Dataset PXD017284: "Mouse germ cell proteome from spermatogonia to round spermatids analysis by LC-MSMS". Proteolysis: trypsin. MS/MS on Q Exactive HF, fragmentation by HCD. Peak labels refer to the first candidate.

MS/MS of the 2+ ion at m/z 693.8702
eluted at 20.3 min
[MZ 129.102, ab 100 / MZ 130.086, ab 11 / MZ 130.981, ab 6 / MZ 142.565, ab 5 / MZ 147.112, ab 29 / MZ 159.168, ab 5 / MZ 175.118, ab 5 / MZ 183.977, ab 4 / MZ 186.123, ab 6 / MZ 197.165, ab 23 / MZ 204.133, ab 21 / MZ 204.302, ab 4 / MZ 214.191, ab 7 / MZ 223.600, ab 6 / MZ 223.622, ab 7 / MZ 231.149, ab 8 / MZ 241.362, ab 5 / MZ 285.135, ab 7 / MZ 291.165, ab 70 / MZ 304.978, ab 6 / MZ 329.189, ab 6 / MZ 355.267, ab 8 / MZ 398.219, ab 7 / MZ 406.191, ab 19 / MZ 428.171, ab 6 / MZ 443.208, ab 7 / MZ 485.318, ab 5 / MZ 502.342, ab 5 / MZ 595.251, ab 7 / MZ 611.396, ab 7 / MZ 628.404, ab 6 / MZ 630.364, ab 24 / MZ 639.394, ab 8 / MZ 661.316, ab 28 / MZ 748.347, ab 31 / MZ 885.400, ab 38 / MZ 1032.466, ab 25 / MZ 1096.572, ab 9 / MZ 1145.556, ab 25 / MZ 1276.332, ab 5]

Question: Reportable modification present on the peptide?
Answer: Yep: deamidation on N10.

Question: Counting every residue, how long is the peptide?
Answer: 13 residues in total.

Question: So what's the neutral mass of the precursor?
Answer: With 1.00728 as the proton mass, (m/z − 1.00728) × 2 = 1385.726 Da.

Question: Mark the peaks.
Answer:
y_1 147.112
y_2 204.133
y_3 291.165
y_4 406.191
y_7 661.316
y_8 748.347
y_9 885.400
y_9²⁺ 443.208
y_10 1032.466
y_11 1145.556
b_3 355.267
b_4 502.342
b_5 639.394
b_10 1096.572
y_1-H2O 129.102
y_1-NH3 130.086
y_2-H2O 186.123
b_4-NH3 485.318
a_2 214.191
a_5 611.396
internal FH 285.135
internal IFH 398.219

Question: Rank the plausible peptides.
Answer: KIIFHSGPTN(+0.98)SGK, probability 0.99

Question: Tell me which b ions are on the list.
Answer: b3, b4, b5 and b10.

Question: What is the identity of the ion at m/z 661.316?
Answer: m/z 661.316 corresponds to y_7, i.e. the last 7 residues (GPTNSGK), charge 1+.

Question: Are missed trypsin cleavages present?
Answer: 1; cleavage was missed after K1.

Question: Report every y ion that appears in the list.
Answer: y1, y2, y3, y4, y7, y8, y9, y10 and y11.